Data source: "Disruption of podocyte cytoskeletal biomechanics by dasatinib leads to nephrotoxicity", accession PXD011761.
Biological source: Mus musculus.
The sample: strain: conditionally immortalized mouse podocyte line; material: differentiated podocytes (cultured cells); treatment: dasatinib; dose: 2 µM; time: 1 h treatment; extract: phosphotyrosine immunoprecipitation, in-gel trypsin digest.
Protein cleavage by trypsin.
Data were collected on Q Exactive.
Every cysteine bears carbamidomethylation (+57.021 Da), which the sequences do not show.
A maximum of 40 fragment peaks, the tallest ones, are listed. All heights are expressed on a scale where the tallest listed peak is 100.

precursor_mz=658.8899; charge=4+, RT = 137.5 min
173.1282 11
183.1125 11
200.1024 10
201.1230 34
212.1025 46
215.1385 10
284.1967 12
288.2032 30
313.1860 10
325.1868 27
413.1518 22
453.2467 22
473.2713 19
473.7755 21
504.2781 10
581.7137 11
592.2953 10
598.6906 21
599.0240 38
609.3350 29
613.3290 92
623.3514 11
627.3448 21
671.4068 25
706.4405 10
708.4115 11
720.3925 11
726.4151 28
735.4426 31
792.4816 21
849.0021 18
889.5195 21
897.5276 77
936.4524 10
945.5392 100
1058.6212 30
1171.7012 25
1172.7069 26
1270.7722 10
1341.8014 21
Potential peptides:
1) VTIAQGGVLPNIQAVLLPKKTESQK - 0.99
Modifications: none | Molecular formula: C118H206N32O35 | Calculated mass: 2631.5323 Da | Explained intensity: 77% | Cleavages seen: 13 of 24 | Species: Mus musculus | Measured neutral mass: 2631.530 Da
Fragment assignments: 173.1282 (a2) | 183.1125 (b2-H2O) | 200.1024 (int AQ) | 201.1230 (b2) | 212.1025 (int PN) | 215.1385 (int TI) | 284.1967 (int AVL) | 313.1860 (int IAQ) | 325.1868 (int LPN) | 453.2467 (int PNIQ) | 473.2713 (y8 2+) | 473.7755 (y8 2+ isotope) | 592.2953 (y5) | 598.6906 (y16 3+) | 599.0240 (y16 3+ isotope) | 609.3350 (b7-H2O) | 623.3514 (int PNIQAV) | 627.3448 (b7) | 671.4068 (y12 2+) | 708.4115 (b8-H2O) | 720.3925 (y6) | 726.4151 (b8) | 735.4426 (y13 2+) | 849.0021 (y15 2+) | 897.5276 (y16 2+) | 945.5392 (y8) | 1058.6212 (y9) | 1171.7012 (y10) | 1172.7069 (y10 isotope) | 1270.7722 (y11) | 1341.8014 (y12)